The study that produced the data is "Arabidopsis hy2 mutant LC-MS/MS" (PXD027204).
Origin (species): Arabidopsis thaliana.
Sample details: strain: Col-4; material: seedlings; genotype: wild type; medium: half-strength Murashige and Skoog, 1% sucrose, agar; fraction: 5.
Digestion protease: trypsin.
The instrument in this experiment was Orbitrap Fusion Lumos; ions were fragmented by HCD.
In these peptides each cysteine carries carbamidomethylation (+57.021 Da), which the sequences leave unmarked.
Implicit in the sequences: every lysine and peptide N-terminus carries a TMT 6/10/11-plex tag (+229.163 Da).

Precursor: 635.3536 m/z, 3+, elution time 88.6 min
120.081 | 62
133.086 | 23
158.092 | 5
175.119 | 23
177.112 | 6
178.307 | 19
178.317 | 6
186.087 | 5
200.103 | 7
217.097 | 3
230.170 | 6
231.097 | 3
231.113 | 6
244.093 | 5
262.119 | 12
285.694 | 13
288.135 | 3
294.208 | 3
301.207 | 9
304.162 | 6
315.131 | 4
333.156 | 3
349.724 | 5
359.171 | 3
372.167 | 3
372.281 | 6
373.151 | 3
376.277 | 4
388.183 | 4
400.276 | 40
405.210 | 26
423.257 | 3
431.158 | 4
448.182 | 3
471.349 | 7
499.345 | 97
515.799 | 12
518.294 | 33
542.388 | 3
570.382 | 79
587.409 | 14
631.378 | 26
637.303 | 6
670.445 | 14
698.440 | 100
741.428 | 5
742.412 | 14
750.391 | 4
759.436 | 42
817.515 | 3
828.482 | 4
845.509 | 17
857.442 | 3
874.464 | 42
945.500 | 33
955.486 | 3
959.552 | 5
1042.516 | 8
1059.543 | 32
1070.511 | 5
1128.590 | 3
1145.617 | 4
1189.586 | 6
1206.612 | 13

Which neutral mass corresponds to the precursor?
1903.039 Da. Working: subtract the proton mass 1.00728 from the m/z, then multiply by 3.

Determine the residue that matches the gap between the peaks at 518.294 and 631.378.
The gap comes to 113.084. The residue that fits is leucine or isoleucine (L/I), residue mass 113.084.

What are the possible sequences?
AVVAQFNADQLLTER 99%

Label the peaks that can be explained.
698.440 (b5); 499.345 (b3); 570.382 (b4); 120.081 (F immonium); 874.464 (y7); 759.436 (y6); 400.276 (b2); 945.500 (y8); 518.294 (y4); 1059.543 (y9); 631.378 (y5); 405.210 (y3); 175.119 (y1); 845.509 (b6); 670.445 (a5); 742.412 (y6-NH3); 1206.612 (y10); 262.119 (int FN); 301.207 (b1); 1042.516 (y9-NH3); 471.349 (a3); 200.103 (int AQ); 372.281 (a2); 1189.586 (y10-NH3); 304.162 (y2); 230.170 (tag ion); 959.552 (b7); 244.093 (int DQ); 741.428 (y6-H2O); 158.092 (y1-NH3); 186.087 (int NA); 1145.617 (b9); 828.482 (b6-NH3); 388.183 (y3-NH3); 315.131 (int ADQ); 542.388 (a4); 857.442 (y7-NH3); 231.097 (int TE); 1128.590 (b9-NH3); 817.515 (a6); 333.156 (int FNA); 448.182 (int FNAD)

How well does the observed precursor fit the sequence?
Theoretical m/z = 635.3528, thus error = +1.2 ppm.

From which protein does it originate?
Prohibitin-3, mitochondrial (PHB3, O04331), residues 134 to 148.

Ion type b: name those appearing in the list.
b1, b2, b3, b4, b5, b6, b7 and b9.